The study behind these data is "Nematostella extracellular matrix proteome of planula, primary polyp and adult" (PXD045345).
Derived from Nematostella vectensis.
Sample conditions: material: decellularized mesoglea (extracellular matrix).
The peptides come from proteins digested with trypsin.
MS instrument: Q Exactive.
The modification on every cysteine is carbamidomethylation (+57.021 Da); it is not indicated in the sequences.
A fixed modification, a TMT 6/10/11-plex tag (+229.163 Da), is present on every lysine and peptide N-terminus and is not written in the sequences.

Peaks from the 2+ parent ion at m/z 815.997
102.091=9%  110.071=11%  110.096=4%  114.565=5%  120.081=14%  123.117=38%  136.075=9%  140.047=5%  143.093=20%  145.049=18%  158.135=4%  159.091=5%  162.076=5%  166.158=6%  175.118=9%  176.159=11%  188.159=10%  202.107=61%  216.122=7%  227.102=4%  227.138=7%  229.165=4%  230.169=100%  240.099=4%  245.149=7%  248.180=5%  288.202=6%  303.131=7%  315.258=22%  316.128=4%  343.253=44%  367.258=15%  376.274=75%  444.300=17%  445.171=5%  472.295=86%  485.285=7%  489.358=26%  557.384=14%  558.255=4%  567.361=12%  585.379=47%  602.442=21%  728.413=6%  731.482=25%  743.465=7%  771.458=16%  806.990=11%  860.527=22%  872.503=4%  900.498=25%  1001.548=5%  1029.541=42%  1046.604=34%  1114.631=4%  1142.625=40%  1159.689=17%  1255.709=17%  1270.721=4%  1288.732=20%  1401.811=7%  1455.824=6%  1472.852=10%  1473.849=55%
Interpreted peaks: y1 +K 376.274, y2 +I 489.358, y3 +L 602.442, y4 +E 731.482, y5 +E 860.527, y6 +W 1046.604, y7 +I 1159.689, y8 +E 1288.732, b1 +L 343.253, b2 +E 472.295, b3 +I 585.379, b4 +W 771.458, b5 +E 900.498, b6 +E 1029.541, b7 +L 1142.625, b8 +I 1255.709, y8-18 1270.721, a1 315.258, a2 444.300, a3 557.384, a4 743.465, a5 872.503, a6 1001.548, a7 1114.631, precursor-18^2 806.990, internal-WE 316.128, internal-WEE 445.171, internal-EIWE 558.255, immonium W 159.091, intact tag 230.169
Potential peptides:
* LEIWEELIK | 0.99
Chemical formula: C72[13C]8H129N13[15N]2O20 | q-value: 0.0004 | Protein match: AIP/AIPL N-terminal FKBP-type PPIase domain-containing protein (NEMVEDRAFT_v1g242802, A7S4K2)